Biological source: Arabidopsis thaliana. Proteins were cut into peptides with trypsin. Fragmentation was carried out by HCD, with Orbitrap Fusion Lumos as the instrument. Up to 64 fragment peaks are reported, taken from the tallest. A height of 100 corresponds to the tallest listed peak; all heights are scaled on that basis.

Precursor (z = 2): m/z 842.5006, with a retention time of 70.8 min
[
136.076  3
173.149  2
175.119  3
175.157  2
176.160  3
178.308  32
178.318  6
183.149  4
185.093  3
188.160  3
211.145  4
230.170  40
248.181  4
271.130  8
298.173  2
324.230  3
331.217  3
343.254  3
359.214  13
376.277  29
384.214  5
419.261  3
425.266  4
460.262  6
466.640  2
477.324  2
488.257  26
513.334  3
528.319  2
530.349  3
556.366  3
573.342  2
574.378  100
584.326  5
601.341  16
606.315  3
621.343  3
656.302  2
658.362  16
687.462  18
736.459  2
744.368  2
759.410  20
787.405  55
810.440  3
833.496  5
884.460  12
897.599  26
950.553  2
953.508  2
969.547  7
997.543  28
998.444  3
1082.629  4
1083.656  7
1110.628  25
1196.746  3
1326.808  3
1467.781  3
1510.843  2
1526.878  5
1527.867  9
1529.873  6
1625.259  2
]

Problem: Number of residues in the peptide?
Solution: 11 residues in total.

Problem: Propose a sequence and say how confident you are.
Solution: (tmt)-EELGEPIIPTK(tmt) (confident)

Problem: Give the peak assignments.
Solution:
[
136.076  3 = unassigned
173.149  2 = unassigned
175.119  3 = unassigned
175.157  2 = unassigned
176.160  3 = unassigned
178.308  32 = unassigned
178.318  6 = unassigned
183.149  4 = internal PI-CO
185.093  3 = unassigned
188.160  3 = unassigned
211.145  4 = internal PI
230.170  40 = intact tag
248.181  4 = unassigned
271.130  8 = unassigned
298.173  2 = unassigned
324.230  3 = internal PII
331.217  3 = a1
343.254  3 = unassigned
359.214  13 = b1
376.277  29 = y1
384.214  5 = unassigned
419.261  3 = unassigned
425.266  4 = unassigned
460.262  6 = a2
466.640  2 = unassigned
477.324  2 = y2
488.257  26 = b2
513.334  3 = unassigned
528.319  2 = unassigned
530.349  3 = unassigned
556.366  3 = y3-H2O
573.342  2 = a3
574.378  100 = y3
584.326  5 = unassigned
601.341  16 = b3
606.315  3 = unassigned
621.343  3 = unassigned
656.302  2 = unassigned
658.362  16 = b4
687.462  18 = y4
736.459  2 = unassigned
744.368  2 = unassigned
759.410  20 = a5
787.405  55 = b5
810.440  3 = unassigned
833.496  5 = precursor-H2O²⁺
884.460  12 = b6
897.599  26 = y6
950.553  2 = unassigned
953.508  2 = unassigned
969.547  7 = a7
997.543  28 = b7
998.444  3 = unassigned
1082.629  4 = a8
1083.656  7 = y8
1110.628  25 = b8
1196.746  3 = y9
1326.808  3 = unassigned
1467.781  3 = unassigned
1510.843  2 = unassigned
1526.878  5 = unassigned
1527.867  9 = unassigned
1529.873  6 = unassigned
1625.259  2 = unassigned
]

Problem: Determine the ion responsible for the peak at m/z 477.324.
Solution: The peak at m/z 477.324 is the ion y2, which here means the last 2 residues (TK), charge 1+.